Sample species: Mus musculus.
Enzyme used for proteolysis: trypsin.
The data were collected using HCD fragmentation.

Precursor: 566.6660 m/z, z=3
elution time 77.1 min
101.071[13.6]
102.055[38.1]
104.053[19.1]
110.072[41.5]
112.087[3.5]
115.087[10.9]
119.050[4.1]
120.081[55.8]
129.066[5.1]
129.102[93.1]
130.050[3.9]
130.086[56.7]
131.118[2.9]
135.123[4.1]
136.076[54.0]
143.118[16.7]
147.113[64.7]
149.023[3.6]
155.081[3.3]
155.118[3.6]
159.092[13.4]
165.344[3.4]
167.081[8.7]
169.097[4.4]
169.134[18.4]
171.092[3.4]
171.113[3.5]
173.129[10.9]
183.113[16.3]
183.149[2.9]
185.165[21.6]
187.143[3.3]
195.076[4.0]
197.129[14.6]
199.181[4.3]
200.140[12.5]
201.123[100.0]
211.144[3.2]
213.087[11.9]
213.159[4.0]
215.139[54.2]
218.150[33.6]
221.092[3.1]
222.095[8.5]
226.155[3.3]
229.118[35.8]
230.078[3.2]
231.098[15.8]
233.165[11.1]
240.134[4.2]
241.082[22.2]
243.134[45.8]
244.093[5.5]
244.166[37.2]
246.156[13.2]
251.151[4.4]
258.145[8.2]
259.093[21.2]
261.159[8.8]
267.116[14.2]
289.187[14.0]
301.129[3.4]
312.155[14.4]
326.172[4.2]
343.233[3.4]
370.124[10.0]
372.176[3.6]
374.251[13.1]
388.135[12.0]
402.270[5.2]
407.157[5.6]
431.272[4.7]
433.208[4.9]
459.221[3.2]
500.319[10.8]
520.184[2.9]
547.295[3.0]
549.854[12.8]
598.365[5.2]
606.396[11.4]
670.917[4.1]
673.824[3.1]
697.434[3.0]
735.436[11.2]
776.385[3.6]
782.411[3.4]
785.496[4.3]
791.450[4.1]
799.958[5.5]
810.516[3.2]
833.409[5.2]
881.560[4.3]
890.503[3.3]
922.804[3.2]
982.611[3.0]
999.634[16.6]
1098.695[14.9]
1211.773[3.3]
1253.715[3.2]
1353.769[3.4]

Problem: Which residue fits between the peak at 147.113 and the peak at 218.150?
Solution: A gap of 71.037 fits alanine (A), residue mass 71.037.

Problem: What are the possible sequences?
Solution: VEEEIVTLRQVLAAK
Conf.: 0.99

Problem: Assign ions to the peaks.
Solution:
101.071,immonium Q
102.055,immonium E
112.087,immonium R-NH3
129.102,y1-H2O
130.086,y1-NH3
147.113,y1
200.140,y2-H2O
201.123,a2
218.150,y2
229.118,b2
289.187,y3
370.124,EEE-H2O internal
372.176,EEI internal
388.135,EEE internal
402.270,y4
500.319,y9++
549.854,y10++
606.396,y11++
670.917,y12++
735.436,y13++
785.496,y7
791.450,y14-NH3++
799.958,y14++
881.560,y8-NH3
982.611,y9-NH3
999.634,y9
1098.695,y10
1211.773,y11

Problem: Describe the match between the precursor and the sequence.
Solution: Computed m/z 566.6647, giving +2.3 ppm error.